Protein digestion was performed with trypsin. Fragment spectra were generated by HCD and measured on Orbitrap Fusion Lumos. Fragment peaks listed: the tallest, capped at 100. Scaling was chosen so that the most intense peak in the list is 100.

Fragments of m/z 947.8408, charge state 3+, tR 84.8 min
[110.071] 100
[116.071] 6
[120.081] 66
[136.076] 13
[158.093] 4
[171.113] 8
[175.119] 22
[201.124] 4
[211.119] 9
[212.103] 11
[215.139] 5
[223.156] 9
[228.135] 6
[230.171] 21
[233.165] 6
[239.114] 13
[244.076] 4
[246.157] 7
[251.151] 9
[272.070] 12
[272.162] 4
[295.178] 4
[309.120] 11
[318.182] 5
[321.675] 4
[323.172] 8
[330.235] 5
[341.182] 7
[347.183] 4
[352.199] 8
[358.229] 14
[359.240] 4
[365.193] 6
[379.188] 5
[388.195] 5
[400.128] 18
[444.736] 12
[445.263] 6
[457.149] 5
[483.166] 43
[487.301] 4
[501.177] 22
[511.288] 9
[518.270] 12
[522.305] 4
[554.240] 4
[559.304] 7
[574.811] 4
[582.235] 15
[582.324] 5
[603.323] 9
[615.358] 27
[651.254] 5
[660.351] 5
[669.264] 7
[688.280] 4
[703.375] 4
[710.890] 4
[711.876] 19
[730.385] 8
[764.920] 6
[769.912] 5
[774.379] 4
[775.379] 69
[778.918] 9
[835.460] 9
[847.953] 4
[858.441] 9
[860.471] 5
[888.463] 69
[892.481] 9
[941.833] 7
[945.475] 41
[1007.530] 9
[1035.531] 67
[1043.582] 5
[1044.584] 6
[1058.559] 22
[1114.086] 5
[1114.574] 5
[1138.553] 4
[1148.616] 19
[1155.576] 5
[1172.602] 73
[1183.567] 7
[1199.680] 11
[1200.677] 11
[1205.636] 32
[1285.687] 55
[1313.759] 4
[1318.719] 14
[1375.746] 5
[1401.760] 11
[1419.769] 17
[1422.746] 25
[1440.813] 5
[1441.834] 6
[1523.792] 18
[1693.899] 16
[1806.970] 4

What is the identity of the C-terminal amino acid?
R, arginine.

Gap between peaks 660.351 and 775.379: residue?
Gap 115.028: aspartate (D), residue mass 115.027.

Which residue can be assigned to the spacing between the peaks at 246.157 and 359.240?
Gap of 113.083 observed, consistent with residue mass 113.084 for leucine or isoleucine (L/I).

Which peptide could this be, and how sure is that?
[+229.1629]-QSNTDLFIGLTHLNLSQDQQLAR - firm

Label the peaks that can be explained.
110.07: H immonium | 120.08: F immonium | 158.09: y1-NH3 | 171.11: internal-IG | 175.12: y1 | 201.12: internal-LS | 211.12: internal-TH-CO | 215.14: internal-LT | 223.16: internal-HL-CO | 228.14: internal-LN | 230.17: tag ion | 239.11: internal-TH | 246.16: y2 | 251.15: internal-HL | 272.16: internal-GLT | 318.18: internal-FIG | 330.24: a1 | 352.20: internal-LTH | 358.23: b1 | 359.24: y3 | 365.19: internal-HLN | 445.26: b2 | 487.30: y4 | 559.30: b3 | 615.36: y5 | 660.35: b4 | 711.88: y12 2+ | 730.39: y6 | 769.91: b12-H2O 2+ | 775.38: b5 | 778.92: b12 2+ | 835.46: b13 2+ | 858.44: y7 | 860.47: a6 | 888.46: b6 | 892.48: b14 2+ | 941.83: prec-H2O 3+ | 945.48: y8 | 1007.53: a7 | 1035.53: b7 | 1058.56: y9 | 1114.09: b18 2+ | 1114.57: b18 2+ isotope | 1148.62: b8 | 1155.58: y10-NH3 | 1172.60: y10 | 1205.64: b9 | 1285.69: y11 | 1318.72: b10 | 1401.76: b11-H2O | 1419.77: b11 | 1422.75: y12 | 1523.79: y13 | 1693.90: y15 | 1806.97: y16

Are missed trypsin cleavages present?
Missed cleavages: none.

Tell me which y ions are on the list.
y1, y2, y3, y4, y5, y6, y7, y8, y9, y10, y11, y12, y13, y15 and y16.

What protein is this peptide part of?
5'-nucleotidase (Synpcc7942_0770, Q31Q67), residues 204 to 226.